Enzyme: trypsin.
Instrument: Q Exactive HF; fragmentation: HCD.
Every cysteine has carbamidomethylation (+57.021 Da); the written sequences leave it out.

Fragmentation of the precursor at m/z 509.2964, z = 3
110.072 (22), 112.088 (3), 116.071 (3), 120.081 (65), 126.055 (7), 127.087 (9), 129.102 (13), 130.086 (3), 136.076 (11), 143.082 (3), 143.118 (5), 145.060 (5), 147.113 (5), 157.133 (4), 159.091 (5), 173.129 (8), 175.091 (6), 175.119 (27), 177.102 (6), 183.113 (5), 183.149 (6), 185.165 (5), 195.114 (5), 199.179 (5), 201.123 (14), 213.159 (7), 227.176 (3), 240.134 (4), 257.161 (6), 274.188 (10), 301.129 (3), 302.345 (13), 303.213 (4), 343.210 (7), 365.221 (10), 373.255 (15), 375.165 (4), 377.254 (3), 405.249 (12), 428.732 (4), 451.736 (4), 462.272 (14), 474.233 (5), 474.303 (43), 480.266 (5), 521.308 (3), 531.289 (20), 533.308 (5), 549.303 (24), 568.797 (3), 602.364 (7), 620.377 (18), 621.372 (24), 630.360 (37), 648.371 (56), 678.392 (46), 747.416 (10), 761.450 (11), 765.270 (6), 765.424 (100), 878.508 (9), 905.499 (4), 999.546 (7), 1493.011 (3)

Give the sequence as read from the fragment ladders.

Precursor (3+) at m/z 509.2964: neutral mass 1524.867 Da.

y series (read from the C-terminus; start 19.018, water plus a proton):
y1 175.119: +156.101 = R
y2 274.188: +99.069 = V
y3 373.255: +99.067 = V
y4 474.303: +101.048 = T
y5 621.372: +147.069 = F
y6 678.392: +57.020 = G
y7 765.424: +87.032 = S
y8 878.508: +113.084 = L/I
Remainder from the last y ion to MH+: 647.37 = a gap that this step does not resolve

For the b series, read from the N-terminus and start from a proton (1.007):
b2 195.114: +194.107 = maybe P + P
b4 405.249: +210.135 = a gap that may be L/I + P (this step gives no order)
b5 462.272: +57.023 = G
b6 549.303: +87.031 = S
b7 648.371: +99.068 = V
b8 761.450: +113.079 = L/I

These steps get as far as {194.107}{210.135}GSVLSGFTVVR, leaving the gaps open. Read L as L or I.

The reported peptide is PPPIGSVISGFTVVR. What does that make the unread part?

194.107 = PP (calculated 194.106)
210.135 = PI (calculated 210.137)
The peptide's calculated mass is 1524.866 Da.

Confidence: 99%
Explained peaks: imm. R-NH3 at 112.088, imm. F at 120.081, internal GS at 145.060, internal IS-CO at 173.129, y1 at 175.119, b2-H2O at 177.102, internal IS-H2O at 183.113, internal VI-CO at 185.165, b2 at 195.114, internal IS at 201.123, internal VI at 213.159, y2-NH3 at 257.161, y2 at 274.188, internal PPIG at 365.221, y3 at 373.255, a4 at 377.254, b4 at 405.249, b5 at 462.272, y4 at 474.303, a6 at 521.308, b6-H2O at 531.289, b6 at 549.303, a7 at 620.377, y5 at 621.372, b7-H2O at 630.360, b7 at 648.371, y6 at 678.392, y7-H2O at 747.416, b8 at 761.450, y7 at 765.424, y8 at 878.508